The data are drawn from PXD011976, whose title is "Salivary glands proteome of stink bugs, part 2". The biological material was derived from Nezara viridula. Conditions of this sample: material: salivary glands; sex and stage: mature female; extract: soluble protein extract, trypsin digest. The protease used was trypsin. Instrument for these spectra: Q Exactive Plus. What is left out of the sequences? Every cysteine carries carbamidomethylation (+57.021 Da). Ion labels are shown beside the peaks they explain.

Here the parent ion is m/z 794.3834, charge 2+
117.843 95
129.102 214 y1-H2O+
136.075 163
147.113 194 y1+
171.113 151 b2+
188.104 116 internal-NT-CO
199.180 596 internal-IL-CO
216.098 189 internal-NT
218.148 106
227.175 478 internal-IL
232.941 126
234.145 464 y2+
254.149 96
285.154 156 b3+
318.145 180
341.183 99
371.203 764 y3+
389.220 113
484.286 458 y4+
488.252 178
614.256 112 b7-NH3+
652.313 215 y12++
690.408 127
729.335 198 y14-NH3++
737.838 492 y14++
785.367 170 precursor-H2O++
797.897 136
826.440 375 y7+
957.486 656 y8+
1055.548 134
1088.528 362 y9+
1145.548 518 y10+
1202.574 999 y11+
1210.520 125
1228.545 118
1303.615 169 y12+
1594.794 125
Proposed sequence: IGNTGGMMDNILHSK - 0.99
Chemical formula: C65H110N20O22S2; Theoretical neutral mass: 1586.7545 Da; Precursor error: -1.4 ppm; From protein: ATP-citrate synthase (NEZAVI_LOCUS9410, A0A9P0HD35); Observed mass: 1586.752 Da; Order not fixed by the main ion series: D9-I11